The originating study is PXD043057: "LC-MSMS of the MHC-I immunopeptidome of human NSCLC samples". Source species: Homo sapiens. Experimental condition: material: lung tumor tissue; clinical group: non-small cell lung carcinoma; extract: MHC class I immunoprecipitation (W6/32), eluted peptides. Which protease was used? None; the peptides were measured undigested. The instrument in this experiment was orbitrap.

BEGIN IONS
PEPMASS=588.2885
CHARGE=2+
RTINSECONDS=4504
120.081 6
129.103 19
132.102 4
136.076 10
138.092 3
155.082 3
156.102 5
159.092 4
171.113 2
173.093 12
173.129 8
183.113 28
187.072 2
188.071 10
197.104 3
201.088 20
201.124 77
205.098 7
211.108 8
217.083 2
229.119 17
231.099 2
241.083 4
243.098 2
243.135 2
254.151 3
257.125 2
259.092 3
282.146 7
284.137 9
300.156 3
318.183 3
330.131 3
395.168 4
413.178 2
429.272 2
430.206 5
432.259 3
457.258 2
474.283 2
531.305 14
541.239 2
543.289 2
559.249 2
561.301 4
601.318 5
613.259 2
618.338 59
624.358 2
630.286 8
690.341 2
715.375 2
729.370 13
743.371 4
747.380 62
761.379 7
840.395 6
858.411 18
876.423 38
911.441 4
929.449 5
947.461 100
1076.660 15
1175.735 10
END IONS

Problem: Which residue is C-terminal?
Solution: It is tryptophan (W).

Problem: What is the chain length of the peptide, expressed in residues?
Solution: Number of residues: 10.

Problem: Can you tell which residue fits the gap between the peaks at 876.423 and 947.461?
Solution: Spacing 71.038 -> alanine (A), residue mass 71.037.

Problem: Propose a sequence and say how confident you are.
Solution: EVAEESGRLW
Probability correct: 99%

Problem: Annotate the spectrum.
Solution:
159.09,Imm-W
171.11,internal VA
173.09,internal AE-CO
201.09,internal AE
201.12,a2
205.10,y1
211.11,b2-H2O
217.08,internal ES
229.12,b2
231.10,internal EE-CO
241.08,internal EE-H2O
259.09,internal EE
282.15,b3-H2O
300.16,b3
318.18,y2
330.13,internal AEE
430.21,y7-NH3++
457.26,y3-NH3
474.28,y3
531.31,y4
618.34,y5
729.37,y6-H2O
747.38,y6
840.40,b8-H2O
876.42,y7
929.45,y8-H2O
947.46,y8

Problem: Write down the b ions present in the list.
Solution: b2 and b3.

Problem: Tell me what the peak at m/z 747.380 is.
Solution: The ion y6 accounts for m/z 747.380: the last 6 residues (ESGRLW), charge 1+.

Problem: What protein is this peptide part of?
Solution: Thioredoxin domain-containing protein 15 (TXNDC15, Q96J42), residues 34 to 43.